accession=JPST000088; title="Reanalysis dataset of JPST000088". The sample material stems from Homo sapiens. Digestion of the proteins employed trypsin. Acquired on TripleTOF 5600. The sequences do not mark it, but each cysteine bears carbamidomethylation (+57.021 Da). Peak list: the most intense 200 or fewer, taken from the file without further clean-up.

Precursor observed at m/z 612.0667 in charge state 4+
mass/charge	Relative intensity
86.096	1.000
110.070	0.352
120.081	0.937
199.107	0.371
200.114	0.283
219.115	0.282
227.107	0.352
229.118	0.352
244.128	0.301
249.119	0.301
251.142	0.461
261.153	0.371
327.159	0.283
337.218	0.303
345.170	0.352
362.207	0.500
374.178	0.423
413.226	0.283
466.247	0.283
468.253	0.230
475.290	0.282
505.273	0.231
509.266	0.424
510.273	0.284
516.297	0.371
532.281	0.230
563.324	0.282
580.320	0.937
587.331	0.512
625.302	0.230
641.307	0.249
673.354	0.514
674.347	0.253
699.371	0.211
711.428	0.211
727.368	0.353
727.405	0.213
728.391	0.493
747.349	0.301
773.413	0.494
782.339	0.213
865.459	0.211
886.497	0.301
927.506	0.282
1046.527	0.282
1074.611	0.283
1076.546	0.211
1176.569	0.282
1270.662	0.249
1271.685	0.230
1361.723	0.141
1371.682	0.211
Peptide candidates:
  KQDTISPEFEPVFSLFAFTNK, 0.99
Molecular formula: C115H169N25O34; Theoretical neutral mass: 2444.2264 Da; Precursor error: +4.6 ppm; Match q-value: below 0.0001; From protein: Elongator complex protein 2 (ELP2, Q6IA86); Protein positions: 643-663; Protein's organism: Homo sapiens; Neutral mass: 2444.238 Da; Residues whose order the peaks leave open: K1-S6, P7-F9, S14-L15, N20-K21
Fragment annotation:
y2+ 261.153
y3+ 362.207
y4+ 509.266
y5+ 580.320
y6+ 727.368
y8+ 927.506
y10++ 587.331
y11+ 1270.662
b6+ 673.354
b9+ 1046.527
b12+ 1371.682
y2-NH3+ 244.128
imm. L/I 86.096
imm. F 120.081
y4+ isotope 510.273